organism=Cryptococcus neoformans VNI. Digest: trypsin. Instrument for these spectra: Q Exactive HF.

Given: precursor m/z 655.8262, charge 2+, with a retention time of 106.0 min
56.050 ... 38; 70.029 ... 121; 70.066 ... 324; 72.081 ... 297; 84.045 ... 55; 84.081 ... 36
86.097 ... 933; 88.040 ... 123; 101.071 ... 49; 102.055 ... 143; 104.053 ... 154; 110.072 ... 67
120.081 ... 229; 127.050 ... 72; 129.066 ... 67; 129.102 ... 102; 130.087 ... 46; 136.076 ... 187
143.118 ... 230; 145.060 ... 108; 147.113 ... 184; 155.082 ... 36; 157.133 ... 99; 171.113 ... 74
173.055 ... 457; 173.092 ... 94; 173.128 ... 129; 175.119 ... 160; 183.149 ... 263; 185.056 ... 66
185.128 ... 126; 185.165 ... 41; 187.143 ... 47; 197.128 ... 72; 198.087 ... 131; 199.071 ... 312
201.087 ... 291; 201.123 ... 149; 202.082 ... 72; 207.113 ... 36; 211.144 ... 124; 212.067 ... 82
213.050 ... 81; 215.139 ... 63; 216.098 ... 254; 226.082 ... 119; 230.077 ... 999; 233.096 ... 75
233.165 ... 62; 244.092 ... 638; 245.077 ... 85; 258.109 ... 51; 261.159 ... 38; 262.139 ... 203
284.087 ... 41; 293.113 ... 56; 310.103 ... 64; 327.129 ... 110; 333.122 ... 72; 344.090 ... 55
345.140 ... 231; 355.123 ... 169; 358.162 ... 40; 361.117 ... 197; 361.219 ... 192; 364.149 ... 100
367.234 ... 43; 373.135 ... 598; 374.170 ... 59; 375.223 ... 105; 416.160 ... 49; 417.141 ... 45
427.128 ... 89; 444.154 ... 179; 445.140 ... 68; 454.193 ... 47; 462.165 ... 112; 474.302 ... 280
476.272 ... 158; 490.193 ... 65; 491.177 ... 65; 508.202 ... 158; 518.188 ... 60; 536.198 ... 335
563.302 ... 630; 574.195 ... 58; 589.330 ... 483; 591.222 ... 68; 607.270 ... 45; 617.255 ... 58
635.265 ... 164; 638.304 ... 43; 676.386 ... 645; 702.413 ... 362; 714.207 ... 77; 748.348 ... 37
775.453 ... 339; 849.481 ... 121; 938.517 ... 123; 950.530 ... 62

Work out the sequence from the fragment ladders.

Precursor: m/z 655.8262; charge: 2+; neutral mass: 1309.638 Da.

Reading from the C-terminal end, the y series starts at water plus a proton (19.018):
y1 175.119: +156.101 = R
y3 361.219: +186.100 = a gap that fits S + V (order open)
y4 474.302: +113.083 = L/I
y5 589.330: +115.028 = D
y6 702.413: +113.083 = L/I
y7 849.481: +147.068 = F
y8 950.530: +101.049 = T
Interval from the last y ion to the full peptide (MH+): 360.12 = unidentified residues

Starting from a proton (1.007), the b series reads from the N-terminus:
b2 230.077: +229.070 = a gap that fits D + N (order open)
b3 361.117: +131.040 = M
b4 462.165: +101.048 = T

That gives [229.070]MTFLDL[186.100]R; these steps do not settle the rest. L = Leu or Ile.

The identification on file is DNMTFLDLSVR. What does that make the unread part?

Gap 229.070 -> DN (229.070)
Gap 186.100 -> SV (186.100)
Calculated mass 1309.634 Da; observed 1309.638 Da.

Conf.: 0.99
Fragment assignments:
- b2, 230.077
- immonium L/I, 86.097
- y5, 589.330
- y6, 702.413
- immonium V, 72.081
- y4, 474.302
- immonium F, 120.081
- b3, 361.117
- y3, 361.219
- b4-H2O, 444.154
- y1, 175.119
- immonium M, 104.053
- a1, 88.040
- y7, 849.481
- b4, 462.165
- b2-H2O, 212.067
- b2-NH3, 213.050
- a3, 333.122
- a2, 202.082
- b4-NH3, 445.140
- b5-H2O, 591.222
- y8, 950.530
- b3-NH3, 344.090